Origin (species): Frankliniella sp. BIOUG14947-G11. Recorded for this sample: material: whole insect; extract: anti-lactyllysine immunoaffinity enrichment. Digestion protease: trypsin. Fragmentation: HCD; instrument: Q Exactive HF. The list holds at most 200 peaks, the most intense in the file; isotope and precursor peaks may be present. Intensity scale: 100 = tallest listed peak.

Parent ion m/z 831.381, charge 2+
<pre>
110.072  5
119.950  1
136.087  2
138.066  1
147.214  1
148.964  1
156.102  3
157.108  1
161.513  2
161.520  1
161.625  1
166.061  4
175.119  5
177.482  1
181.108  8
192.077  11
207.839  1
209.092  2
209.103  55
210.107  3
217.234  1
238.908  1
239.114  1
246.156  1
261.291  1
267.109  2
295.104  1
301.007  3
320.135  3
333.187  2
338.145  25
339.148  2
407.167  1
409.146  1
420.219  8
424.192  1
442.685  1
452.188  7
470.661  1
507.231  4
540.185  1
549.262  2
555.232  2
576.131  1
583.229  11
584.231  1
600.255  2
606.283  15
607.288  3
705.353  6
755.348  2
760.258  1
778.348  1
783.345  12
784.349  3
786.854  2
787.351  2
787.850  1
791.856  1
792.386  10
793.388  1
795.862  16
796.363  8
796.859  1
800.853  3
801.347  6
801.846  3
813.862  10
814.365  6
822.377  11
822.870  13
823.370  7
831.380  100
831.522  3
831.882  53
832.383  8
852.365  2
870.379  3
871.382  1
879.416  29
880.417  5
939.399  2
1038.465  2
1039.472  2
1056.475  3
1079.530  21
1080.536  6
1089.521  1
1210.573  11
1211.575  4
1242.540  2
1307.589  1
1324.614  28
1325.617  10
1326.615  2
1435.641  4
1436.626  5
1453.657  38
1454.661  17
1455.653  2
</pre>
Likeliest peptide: AHENMK[Lactyl]SSVGESSAR
Reliability: 0.90
Modified residues: lactylation on K6
Calculated mass: 1660.7475 Da
Bonds covered: 14 of 14
Protein: Apolipophorins (LOC113210405, A0A9C6UD72)
Stretches of unproven order: none
Interpreted peaks:
175.119: y1
246.156: y2
333.187: y3
420.219: y4
549.262: y5
606.283: y6
705.353: y7
792.386: y8
879.416: y9
1079.530: y10
1210.573: y11
1324.614: y12
1453.657: y13
795.862: y14^2+
209.103: b2
338.145: b3
452.188: b4
583.229: b5
783.345: b6
870.379: b7
1056.475: b9
1242.540: b11
157.108: y1-H2O
1307.589: y12-NH3
1435.641: y13-H2O
1436.626: y13-NH3
786.854: y14-H2O^2+
320.135: b3-H2O
852.365: b7-H2O
939.399: b8-H2O
1038.465: b9-H2O
181.108: a2
424.192: a4
555.232: a5
755.348: a6
822.377: p-H2O^2+
822.870: p-NH3^2+
831.380: p^2+
239.114: int HE-CO
267.109: int HE
110.072: immonium H
210.107: b2 M+1
339.148: b3 M+1
584.231: b5 M+1
607.288: y6 M+1
784.349: b6 M+1
787.351: y14-H2O^2+ M+1
787.850: y14-H2O^2+ M+2
793.388: y8 M+1
796.363: y14^2+ M+1
796.859: y14^2+ M+2
823.370: p-NH3^2+ M+1
831.882: p^2+ M+1
832.383: p^2+ M+2
871.382: b7 M+1
880.417: y9 M+1
1039.472: b9-H2O M+1
1080.536: y10 M+1
1211.575: y11 M+1
1325.617: y12 M+1
1326.615: y12 M+2
1454.661: y13 M+1
1455.653: y13 M+2